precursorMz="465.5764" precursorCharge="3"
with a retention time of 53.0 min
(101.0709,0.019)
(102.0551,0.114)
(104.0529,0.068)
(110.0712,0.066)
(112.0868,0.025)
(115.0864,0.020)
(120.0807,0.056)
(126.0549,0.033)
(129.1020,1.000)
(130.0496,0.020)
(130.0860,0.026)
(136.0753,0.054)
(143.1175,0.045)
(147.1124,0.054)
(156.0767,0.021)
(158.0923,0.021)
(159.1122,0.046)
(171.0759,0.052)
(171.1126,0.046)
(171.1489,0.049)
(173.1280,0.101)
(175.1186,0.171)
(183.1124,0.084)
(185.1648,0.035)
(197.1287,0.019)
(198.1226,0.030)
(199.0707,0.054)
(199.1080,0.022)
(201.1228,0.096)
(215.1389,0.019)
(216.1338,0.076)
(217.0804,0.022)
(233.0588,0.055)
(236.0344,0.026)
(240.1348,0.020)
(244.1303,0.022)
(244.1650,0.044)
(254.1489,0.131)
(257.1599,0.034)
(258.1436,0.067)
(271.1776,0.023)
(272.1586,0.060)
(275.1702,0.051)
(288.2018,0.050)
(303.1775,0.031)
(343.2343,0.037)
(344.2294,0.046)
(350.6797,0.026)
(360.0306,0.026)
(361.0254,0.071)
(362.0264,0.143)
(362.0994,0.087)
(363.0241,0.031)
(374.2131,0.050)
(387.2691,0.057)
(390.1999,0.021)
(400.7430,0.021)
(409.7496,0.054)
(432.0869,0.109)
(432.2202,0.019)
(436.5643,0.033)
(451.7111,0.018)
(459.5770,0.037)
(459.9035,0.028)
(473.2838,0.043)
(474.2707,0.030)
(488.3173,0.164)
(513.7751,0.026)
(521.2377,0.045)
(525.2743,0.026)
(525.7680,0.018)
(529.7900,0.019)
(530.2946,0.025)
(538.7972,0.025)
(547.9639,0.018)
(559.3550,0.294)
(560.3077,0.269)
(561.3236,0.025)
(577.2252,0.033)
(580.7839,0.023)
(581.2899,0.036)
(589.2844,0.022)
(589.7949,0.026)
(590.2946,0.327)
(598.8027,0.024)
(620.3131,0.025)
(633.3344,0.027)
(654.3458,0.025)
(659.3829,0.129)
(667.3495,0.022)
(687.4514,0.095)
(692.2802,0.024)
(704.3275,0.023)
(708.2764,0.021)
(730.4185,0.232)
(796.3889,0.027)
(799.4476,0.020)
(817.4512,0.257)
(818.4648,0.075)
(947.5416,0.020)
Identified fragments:
m/z 175.1186: y(1) +R
m/z 288.2018: y(2) +I
m/z 387.2691: y(3) +V
m/z 488.3173: y(4) +T
m/z 559.3550: y(5) +A
m/z 687.4514: y(6) +K
m/z 344.2294: y(6)²⁺
m/z 409.7496: y(7)²⁺ +M
m/z 947.5416: y(8) +E
m/z 474.2707: y(8)²⁺
m/z 538.7972: y(9)²⁺ +E
m/z 590.2946: y(10)²⁺ +C
m/z 654.3458: y(11)²⁺ +K
m/z 436.5643: y(11)³⁺
m/z 216.1338: b(2) +SK
m/z 577.2252: b(5) +CEE
m/z 708.2764: b(6) +M
m/z 158.0923: y(1)-NH3
m/z 271.1776: y(2)-NH3
m/z 400.7430: y(7)-H2O²⁺
m/z 529.7900: y(9)-H2O²⁺
m/z 581.2899: y(10)-H2O²⁺
m/z 198.1226: b(2)-H2O
m/z 199.1080: b(2)-NH3
m/z 459.5770: parent-H2O³⁺
m/z 459.9035: parent-NH3³⁺
m/z 254.1489: int ATV-H2O
m/z 272.1586: int ATV
m/z 362.0994: int CEE
m/z 102.0551: E immonium
m/z 104.0529: M immonium
m/z 112.0868: R-NH3 immonium
m/z 530.2946: y(9)-H2O²⁺ 13C
Top hit: SKCEEMKATVIR
How sure: almost certain
Also possible: none
Explained intensity: 34%
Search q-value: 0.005
Stretches of unproven order: none

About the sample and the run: Species in the dataset: Homo sapiens and Mus musculus. The digestion used trypsin. Run on Q Exactive.